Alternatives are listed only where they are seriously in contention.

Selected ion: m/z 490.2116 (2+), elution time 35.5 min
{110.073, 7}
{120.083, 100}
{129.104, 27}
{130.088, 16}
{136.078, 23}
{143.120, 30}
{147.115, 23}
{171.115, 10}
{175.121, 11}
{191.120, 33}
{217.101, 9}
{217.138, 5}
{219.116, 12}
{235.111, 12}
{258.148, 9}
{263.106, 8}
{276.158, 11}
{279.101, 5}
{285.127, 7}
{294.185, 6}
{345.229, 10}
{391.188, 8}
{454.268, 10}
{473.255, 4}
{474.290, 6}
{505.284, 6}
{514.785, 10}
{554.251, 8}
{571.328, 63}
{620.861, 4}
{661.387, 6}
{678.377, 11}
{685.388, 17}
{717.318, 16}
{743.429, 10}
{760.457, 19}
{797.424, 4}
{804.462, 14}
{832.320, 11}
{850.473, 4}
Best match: FDYYDEK (confidence 99%)
Theoretical neutral mass: 978.3971 Da; Precursor error: +11.8 ppm; Backbone bonds with an ion: 5 of 6; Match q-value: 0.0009; Species: Carnobacterium maltaromaticum
Annotation:
ion	m/z
imm F	120.083
y1-H2O	129.104
y1-NH3	130.088
imm Y	136.078
y1	147.115
a2	235.111
y2-H2O	258.148
b2	263.106
y2	276.158
DY internal	279.101
y3	391.188
y4	554.251
y5	717.318
Probably mixed in: AFVRPNFK, 2+, precursor 489.79. Ions: b2 219.116, y2 294.185, b4 474.290, y4 505.284, y5 661.387, b6 685.388, y6 760.457

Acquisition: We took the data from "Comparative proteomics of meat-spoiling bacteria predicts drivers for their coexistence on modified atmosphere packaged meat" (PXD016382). The sample: material: bacterial cells; medium: meat simulation medium; time: exponential growth phase. The digest was prepared with trypsin. The peptide ions were fragmented by HCD; the mass spectrometer was Q Exactive HF-X.